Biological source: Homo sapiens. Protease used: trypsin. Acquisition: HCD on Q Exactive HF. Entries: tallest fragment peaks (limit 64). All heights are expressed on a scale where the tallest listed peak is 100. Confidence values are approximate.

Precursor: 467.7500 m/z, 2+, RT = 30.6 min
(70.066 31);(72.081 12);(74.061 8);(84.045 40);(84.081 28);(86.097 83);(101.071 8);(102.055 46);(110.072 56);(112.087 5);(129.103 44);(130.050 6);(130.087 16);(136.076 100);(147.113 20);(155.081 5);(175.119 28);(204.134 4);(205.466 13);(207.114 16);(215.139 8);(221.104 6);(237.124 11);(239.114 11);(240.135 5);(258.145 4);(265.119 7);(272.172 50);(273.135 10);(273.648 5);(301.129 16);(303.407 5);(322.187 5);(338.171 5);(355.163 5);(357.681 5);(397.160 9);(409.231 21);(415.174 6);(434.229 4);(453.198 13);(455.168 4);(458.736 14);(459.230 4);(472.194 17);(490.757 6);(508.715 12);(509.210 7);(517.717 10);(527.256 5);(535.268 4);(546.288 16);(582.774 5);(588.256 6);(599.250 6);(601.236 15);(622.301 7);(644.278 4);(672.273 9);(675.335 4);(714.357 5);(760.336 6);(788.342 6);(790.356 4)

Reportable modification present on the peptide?
No.

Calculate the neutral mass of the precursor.
It comes to 933.485 Da, via (m/z − 1.00728) × 2.

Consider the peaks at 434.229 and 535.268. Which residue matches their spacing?
With a residue mass of 101.048, threonine (T) matches the gap of 101.039.

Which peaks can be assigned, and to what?
- 147.113: y1
- 204.134: y2
- 434.229: y4
- 535.268: y5
- 622.301: y6
- 129.103: y1-H2O
- 130.087: y1-NH3
- 101.071: a1
- 458.736: precursor-H2O 2+
- 459.230: precursor-NH3 2+
- 74.061: imm. T
- 84.045: imm. E-H2O
- 84.081: imm. K-NH3
- 86.097: imm. L/I
- 102.055: imm. E

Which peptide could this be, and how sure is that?
QALSTETGK
Certainty: very strong, 99%
Other contenders: none in contention

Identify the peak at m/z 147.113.
The signal at m/z 147.113 is annotated y1: the last residue (K), charge 1+.

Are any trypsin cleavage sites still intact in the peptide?
Missed cleavages: none.

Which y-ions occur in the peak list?
y1, y2, y4, y5 and y6.

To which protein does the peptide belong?
WD repeat-containing protein 25 (WDR25, Q64LD2), residues 185 to 193.